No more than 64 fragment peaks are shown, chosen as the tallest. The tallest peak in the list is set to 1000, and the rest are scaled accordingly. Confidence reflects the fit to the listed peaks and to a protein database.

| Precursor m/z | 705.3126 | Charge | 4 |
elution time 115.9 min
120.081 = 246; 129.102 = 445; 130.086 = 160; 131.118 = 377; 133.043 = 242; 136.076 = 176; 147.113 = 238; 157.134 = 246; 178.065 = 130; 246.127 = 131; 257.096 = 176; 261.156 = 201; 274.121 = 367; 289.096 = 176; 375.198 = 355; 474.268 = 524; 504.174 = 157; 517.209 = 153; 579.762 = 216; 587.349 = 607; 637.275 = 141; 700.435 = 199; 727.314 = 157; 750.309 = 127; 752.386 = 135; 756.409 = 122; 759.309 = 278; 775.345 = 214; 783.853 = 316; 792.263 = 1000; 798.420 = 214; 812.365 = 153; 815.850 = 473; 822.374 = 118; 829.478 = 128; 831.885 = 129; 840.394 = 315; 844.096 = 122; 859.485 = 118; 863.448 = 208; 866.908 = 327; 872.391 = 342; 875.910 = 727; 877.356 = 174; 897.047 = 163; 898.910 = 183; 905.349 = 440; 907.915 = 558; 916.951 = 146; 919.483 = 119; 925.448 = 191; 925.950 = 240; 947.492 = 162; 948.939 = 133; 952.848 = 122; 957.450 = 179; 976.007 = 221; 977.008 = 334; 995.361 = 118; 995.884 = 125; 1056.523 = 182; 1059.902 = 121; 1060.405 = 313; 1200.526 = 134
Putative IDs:
1. IC[+57.0215]QDC[+57.0215]DLVALLEDDSGM[+15.9949]ELLVNNK with a calcium ion in place of two protons (+37.947 Da); the site is not settled: very likely
Peak identities: y1-H2O = 129.102, y1-NH3 = 130.086, immonium C(cam) = 133.043, y1 = 147.113, a2 = 246.127, y2 = 261.156, b2 = 274.121, C[+57.0215]Q internal = 289.096, y3 = 375.198, y4 = 474.268, DC[+57.0215]DL internal = 504.174, b4 = 517.209, y5 = 587.349, y11++ = 637.275, y6 = 700.435, y13-CH4SO++ = 727.314, y13-H2O++ = 750.309, y13++ = 759.309, y14-CH4SO++ = 783.853, b6 = 792.263, y14++ = 815.850, y7 = 829.478, y15-CH4SO++ = 840.394, y15++ = 872.391, y16-CH4SO++ = 875.910, a7 = 877.356, y16-H2O++ = 898.910, b7 = 905.349, y16++ = 907.915, y17-CH4SO++ = 925.448, y17-CH4SO++ M+1 = 925.950, y17-NH3++ = 948.939, y17++ = 957.450, y21-NH3++ = 1200.526

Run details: The proteins had been digested by trypsin. Measured on Orbitrap Exploris 480 (HCD).